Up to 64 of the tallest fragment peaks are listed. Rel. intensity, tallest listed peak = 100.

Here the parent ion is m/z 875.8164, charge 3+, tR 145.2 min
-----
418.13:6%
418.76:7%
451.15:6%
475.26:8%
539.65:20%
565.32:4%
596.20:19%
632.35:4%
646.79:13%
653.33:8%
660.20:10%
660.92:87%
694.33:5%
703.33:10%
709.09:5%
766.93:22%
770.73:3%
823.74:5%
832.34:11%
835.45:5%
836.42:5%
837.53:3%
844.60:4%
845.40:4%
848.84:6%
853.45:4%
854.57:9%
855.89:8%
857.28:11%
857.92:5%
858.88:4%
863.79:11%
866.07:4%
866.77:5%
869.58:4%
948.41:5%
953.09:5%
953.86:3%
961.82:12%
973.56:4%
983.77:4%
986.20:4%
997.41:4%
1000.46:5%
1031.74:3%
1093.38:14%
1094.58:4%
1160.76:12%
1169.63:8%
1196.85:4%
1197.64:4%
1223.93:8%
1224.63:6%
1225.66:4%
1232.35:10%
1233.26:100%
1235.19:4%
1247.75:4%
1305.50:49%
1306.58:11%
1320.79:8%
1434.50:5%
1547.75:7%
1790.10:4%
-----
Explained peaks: 418.76 = b2(2+), 475.26 = b3(2+), 539.65 = b4(2+), 632.35 = y5, 653.33 = y11(2+), 660.92 = b6(2+), 703.33 = y6, 766.93 = b8(2+), 832.34 = y7, 836.42 = b2, 953.09 = b11-H2O(2+), 961.82 = b11(2+), 997.41 = b12(2+), 1093.38 = y9, 1160.76 = b15-H2O(2+), 1169.63 = b15(2+), 1305.50 = y11, 1306.58 = y11 iso1, 1320.79 = b6, 1434.50 = y12, 1547.75 = y13
Candidates, best first: {"[TMTpro]-K[TMTpro]VLELEPDNFEATNELR": "99%"}
Bonds covered: 10 of 16 | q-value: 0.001 | Taxon: Mus musculus | Measured neutral mass: 2624.427 Da

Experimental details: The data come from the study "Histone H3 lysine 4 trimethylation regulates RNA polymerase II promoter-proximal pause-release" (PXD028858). This one is from Mus musculus. enzyme=trypsin. Tandem mass spectra were obtained on Orbitrap Fusion Lumos by means of CID fragmentation. Low-resolution MS/MS; allow 0.5 m/z on fragment masses.